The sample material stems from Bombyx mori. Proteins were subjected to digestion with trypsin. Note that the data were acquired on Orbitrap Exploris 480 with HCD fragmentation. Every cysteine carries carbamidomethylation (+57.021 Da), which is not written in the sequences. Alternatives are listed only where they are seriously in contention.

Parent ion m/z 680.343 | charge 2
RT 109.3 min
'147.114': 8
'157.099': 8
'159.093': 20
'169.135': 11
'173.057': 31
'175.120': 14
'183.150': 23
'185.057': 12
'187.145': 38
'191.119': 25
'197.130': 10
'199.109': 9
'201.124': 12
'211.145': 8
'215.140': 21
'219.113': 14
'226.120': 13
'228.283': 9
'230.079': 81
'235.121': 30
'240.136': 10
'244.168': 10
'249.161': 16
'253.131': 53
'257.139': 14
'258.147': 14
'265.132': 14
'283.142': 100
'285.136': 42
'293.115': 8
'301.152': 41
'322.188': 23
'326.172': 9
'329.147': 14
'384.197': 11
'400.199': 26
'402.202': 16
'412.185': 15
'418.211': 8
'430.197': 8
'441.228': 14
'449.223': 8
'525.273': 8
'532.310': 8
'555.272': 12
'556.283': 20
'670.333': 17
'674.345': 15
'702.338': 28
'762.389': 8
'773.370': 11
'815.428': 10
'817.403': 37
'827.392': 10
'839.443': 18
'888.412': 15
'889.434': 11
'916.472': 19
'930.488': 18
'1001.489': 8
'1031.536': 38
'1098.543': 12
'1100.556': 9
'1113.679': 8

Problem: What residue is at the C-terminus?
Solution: Proline (P)

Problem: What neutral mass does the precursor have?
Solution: The value is 1358.671 Da, the product of (m/z − 1.00728) and 2.

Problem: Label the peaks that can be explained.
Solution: 253.131: y2 | 400.199: y3 | 670.333: y6 | 817.403: y7 | 930.488: y8 | 1031.536: y9 | 173.057: b2 | 230.079: b3 | 329.147: b4 | 430.197: b5 | 235.121: y2-H2O | 412.185: b5-H2O | 525.273: b6-H2O | 301.152: a4 | 402.202: a5 | 240.136: GVT-H2O internal | 258.147: GVT internal | 418.211: FNGV internal | 441.228: GVFH internal

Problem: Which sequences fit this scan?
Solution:
1) GDGVTLFNGVFHP (firm, 99%)

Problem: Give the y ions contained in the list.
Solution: y2, y3, y6, y7, y8 and y9.

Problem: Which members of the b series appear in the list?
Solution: b2, b3, b4 and b5.

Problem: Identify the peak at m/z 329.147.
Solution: The m/z 329.147 peak is b4, meaning the first 4 residues (GDGV), charge 1+.